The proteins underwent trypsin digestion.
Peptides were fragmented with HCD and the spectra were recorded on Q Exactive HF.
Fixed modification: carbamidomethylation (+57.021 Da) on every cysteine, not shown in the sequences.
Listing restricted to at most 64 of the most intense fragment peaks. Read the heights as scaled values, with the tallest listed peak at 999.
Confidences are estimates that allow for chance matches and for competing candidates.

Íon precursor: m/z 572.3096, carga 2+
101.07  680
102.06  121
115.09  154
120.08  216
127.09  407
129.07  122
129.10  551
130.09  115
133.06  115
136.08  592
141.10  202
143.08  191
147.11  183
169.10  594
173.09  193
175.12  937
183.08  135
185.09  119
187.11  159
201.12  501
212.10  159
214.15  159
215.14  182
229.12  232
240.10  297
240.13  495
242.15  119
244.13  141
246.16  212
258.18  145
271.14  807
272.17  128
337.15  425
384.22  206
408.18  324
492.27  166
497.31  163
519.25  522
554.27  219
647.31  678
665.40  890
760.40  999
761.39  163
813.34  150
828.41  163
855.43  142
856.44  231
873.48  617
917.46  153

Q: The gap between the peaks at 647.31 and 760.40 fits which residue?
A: The peaks are 113.09 apart, matching leucine or isoleucine (L/I) with residue mass 113.08.

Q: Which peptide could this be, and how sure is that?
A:
  AAQLLQQTDR (prob. 99%)

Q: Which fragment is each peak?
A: 175.12 is y1, 519.25 is y4, 647.31 is y5, 760.40 is y6, 873.48 is y7, 143.08 is b2, 271.14 is b3, 384.22 is b4, 497.31 is b5, 492.27 is y8-H2O++, 115.09 is a2, 101.07 is Imm-Q

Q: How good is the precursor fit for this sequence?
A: The error is +0.2 ppm, given a calculated m/z of 572.3095.

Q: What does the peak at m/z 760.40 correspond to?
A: Ion y6 is the peak at m/z 760.40: the last 6 residues (LQQTDR), charge 1+.

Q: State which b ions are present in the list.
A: b2, b3, b4 and b5.

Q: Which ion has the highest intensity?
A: The ion y6 accounts for m/z 760.40: the last 6 residues (LQQTDR), charge 1+.